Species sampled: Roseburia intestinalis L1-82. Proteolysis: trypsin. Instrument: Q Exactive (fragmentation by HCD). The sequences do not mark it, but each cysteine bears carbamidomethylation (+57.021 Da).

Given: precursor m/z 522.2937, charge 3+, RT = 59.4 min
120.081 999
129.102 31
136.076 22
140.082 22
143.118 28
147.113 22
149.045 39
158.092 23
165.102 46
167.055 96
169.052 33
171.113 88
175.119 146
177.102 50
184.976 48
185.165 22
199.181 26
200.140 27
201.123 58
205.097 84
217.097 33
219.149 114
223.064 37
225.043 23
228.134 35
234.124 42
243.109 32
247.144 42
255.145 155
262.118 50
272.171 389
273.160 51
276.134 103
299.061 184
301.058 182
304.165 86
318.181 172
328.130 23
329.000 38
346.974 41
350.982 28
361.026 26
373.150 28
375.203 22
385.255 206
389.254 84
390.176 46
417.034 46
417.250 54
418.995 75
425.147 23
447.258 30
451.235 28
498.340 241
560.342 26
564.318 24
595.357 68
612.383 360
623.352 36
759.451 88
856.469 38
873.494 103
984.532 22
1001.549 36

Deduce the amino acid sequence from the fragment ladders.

The precursor ion at m/z 522.2937 carries charge 3+, so its neutral mass is 1563.859 Da.

y ions: C-terminus first, starting mass water plus a proton (19.018):
y1 175.119: +156.101 = R
y2 272.171: +97.052 = P
y3 385.255: +113.084 = L/I
y4 498.340: +113.085 = L/I
y5 612.383: +114.043 = N
y6 759.451: +147.068 = F
y7 873.494: +114.043 = N
y8 1001.549: +128.055 = Q
Beyond the last y ion, up to the whole peptide (MH+): 563.32 = a gap, left open

Start at 1.007 (a proton) and follow the b series from the N-terminus:
b2 171.113: +170.106 = possibly A + V, or G + L/I
b3 318.181: +147.068 = F
b4 417.250: +99.069 = V
b5 564.318: +147.068 = F

What the steps support is [gap 170.106]FVFQNFNLLPR; they leave the rest open. I and L are not distinguished.

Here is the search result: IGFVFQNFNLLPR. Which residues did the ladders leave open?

- IG: calculated 170.106, observed 170.106
Peptide mass: 1563.856 Da (calculated).

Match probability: 0.99
Matched peaks:
120.081 immonium F
143.118 a2
158.092 y1-NH3
171.113 b2
175.119 y1
177.102 GF-CO internal
200.140 NL-CO internal
205.097 GF internal
219.149 FV-CO internal
228.134 NL internal
234.124 NF-CO internal
243.109 QN internal
247.144 FV internal
255.145 y2-NH3
262.118 NF internal
272.171 y2
276.134 FQ internal
304.165 GFV internal
318.181 b3
375.203 VFQ internal
385.255 y3
389.254 a4
390.176 FQN internal
417.250 b4
451.235 GFVF internal
498.340 y4
564.318 b5
595.357 y5-NH3
612.383 y5
759.451 y6
856.469 y7-NH3
873.494 y7
984.532 y8-NH3
1001.549 y8